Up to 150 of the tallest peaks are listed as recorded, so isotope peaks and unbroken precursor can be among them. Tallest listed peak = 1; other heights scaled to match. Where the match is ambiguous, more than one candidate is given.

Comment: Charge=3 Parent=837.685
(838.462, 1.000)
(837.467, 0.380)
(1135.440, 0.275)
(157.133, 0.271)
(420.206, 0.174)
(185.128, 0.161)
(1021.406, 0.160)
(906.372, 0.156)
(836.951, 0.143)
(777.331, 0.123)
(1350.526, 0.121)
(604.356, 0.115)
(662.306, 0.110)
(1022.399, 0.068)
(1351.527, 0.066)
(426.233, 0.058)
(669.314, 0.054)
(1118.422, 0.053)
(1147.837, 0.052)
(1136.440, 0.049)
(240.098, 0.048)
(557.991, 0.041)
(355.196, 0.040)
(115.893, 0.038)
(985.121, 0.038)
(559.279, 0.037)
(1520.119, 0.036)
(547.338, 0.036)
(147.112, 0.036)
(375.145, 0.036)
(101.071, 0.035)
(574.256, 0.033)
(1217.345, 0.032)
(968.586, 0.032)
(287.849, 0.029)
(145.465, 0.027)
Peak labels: y1 +K (147.112), y4 +GSE (420.206), y6 +NQ (662.306), y7 +D (777.331), y8 +E (906.372), y9 +D (1021.406), y10 +N (1135.440), y12 +SQ (1350.526), b2 +AL (185.128), y10-NH3 (1118.422), b4-H2O (355.196), b5-H2O (426.233), b8-H2O (669.314), a2 (157.133), imm(Q) (101.071), y10 isotope (1136.440), y12 isotope (1351.527)
Top candidate: ALTSADGASEEQSQNDEDNQGSEK picked at isotope +1
Probability correct: 0.90
Chemical formula: C96H152N30O49 | Theoretical neutral mass: 2509.0324 Da | Backbone bonds with an ion: 9 of 23 | Species: Homo sapiens | Observed mass: 2510.033 Da (M+1 peak)

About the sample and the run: Biological source: Homo sapiens. The study asks how miR-625-3p causes oxaliplatin resistance in colorectal cancer cells. HCT116 cells with doxycycline-inducible miR-625-3p or control shRNA were treated or not with 16 µM oxaliplatin. They were compared by triple-SILAC proteome and phosphoproteome profiling in two parallel experiments of three labelled conditions, each done in triplicate. SILAC-labelled cell lysates mixed 1:1:1, LysC/trypsin digestion, TiO2 phosphopeptide enrichment (three rounds); nanoLC C18 50 cm, 250 min gradient, Q Exactive DDA Top10 (phospho) or Top12 (proteome); MaxQuant. Recorded for this sample: strain: HCT116; material: cells; medium: SILAC RPMI 1640 with dialysed fetal bovine serum; method: triple SILAC, Q Exactive DDA Top12 proteome. The protease used was trypsin. The method of fragmentation was HCD.